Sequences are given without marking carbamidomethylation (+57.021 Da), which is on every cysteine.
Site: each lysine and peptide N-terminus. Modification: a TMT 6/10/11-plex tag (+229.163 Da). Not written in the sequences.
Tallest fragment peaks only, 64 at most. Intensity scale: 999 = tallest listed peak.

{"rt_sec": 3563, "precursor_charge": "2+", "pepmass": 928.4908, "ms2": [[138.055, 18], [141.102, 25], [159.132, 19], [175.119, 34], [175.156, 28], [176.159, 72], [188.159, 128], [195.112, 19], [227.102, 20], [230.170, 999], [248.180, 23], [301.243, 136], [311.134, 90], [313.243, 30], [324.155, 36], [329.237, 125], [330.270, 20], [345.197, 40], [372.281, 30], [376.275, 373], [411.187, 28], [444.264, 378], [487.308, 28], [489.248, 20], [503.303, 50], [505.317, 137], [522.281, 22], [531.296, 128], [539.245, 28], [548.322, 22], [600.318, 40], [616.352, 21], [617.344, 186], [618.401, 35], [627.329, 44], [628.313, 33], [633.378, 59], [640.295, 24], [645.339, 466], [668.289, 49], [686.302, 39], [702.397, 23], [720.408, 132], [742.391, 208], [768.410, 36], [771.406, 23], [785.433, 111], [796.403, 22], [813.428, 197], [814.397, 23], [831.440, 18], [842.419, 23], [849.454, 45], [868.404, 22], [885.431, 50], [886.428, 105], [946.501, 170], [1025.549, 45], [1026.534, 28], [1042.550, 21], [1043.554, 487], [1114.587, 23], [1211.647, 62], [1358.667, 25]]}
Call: VDSNPAPPESQEK (confidence 0.99)
Modifications: only the fixed ones
Chemical formula: C74[13C]8H132N18[15N]2O28
Precursor mass error: -3.2 ppm
Intensity explained: 82%
Backbone bonds with an ion: 12 of 12
Protein: Cytochrome c oxidase copper chaperone (COX17, Q14061)
Observed mass: 1854.967 Da
Peptide ends: one end was not made by the enzyme
Order taken from the database: none
Peak labels: 376.275: y1; 505.317: y2; 633.378: y3; 720.408: y4; 849.454: y5; 946.501: y6; 1043.554: y7; 522.281: y7^2+; 1114.587: y8; 1211.647: y9; 329.237: b1; 444.264: b2; 531.296: b3; 645.339: b4; 742.391: b5; 813.428: b6; 487.308: y2-H2O; 616.352: y3-NH3; 702.397: y4-H2O; 831.440: y5-H2O; 1025.549: y7-H2O; 1026.534: y7-NH3; 627.329: b4-H2O; 628.313: b4-NH3; 796.403: b6-NH3; 301.243: a1; 503.303: a3; 617.344: a4; 785.433: a6; 195.112: int(PP); 227.102: int(PE); 324.155: int(PPE); 411.187: int(PPES); 539.245: int(PPESQ); 668.289: int(PPESQE); 230.170: cleaved tag

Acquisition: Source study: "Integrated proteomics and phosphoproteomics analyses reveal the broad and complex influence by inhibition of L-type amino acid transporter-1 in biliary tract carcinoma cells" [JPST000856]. Organism(s): Homo sapiens. Conditions of this sample: strain: KKU-213; material: biliary tract cancer cells; extract: whole proteome. Proteins were digested with trypsin. Measurements were performed with Q Exactive as the instrument.